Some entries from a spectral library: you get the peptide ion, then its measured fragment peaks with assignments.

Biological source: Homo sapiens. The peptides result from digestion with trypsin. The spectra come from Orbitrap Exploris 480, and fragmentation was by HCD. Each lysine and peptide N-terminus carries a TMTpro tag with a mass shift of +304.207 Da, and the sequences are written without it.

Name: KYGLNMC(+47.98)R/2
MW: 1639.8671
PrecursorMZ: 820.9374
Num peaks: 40
110.071 6
112.087 5 R-NH3 immonium
115.087 3
116.071 4
120.081 3
136.076 3 Y immonium
158.092 5 y1-NH3
175.119 100 y1
230.170 12
232.177 3
233.180 7
305.215 12 cleaved tag
326.113 28 y2
385.166 4
388.288 7
451.320 6
457.153 9 y3
467.139 4
485.068 5
528.116 4
537.144 4
554.170 7 y4-NH3
571.196 10 y4
592.867 5 b5^2
609.300 5
658.385 3 b6^2
709.522 5 a1
731.158 10
737.517 11 b1
741.301 7 y6
748.167 4
749.168 14
900.581 4 b2
904.364 7 y7
957.601 5 b3
1042.689 3
1184.727 6 b5
1482.676 3
1484.713 4
1485.695 5
Est. probability: 90%

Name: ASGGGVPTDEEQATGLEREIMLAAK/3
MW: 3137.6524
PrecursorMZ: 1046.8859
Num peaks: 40
110.071 6
120.081 6
136.076 11
175.119 21
205.032 6
226.666 9
230.170 51
232.177 10
233.180 23
305.215 44 cleaved tag
314.135 10 internal PTD
330.177 8
348.257 22 a1
376.252 60 b1
388.289 13
404.281 12
443.177 10 internal PTDE
451.320 43 y1
463.283 17 b2
520.305 9 b3
522.357 28 y2
572.218 12 internal PTDEE
577.328 14 b4
593.394 19 y3
634.347 72 b5
644.347 7
705.422 54 a6
706.479 15 y4
733.416 100 b6
745.398 7
837.520 13 y5
950.602 7 y6
1203.629 12 y19^2
1304.628 7 b11
1489.772 14
1635.953 7 y12
1932.015 8
1933.990 7
1936.031 8
2469.153 7
Est. probability: 99%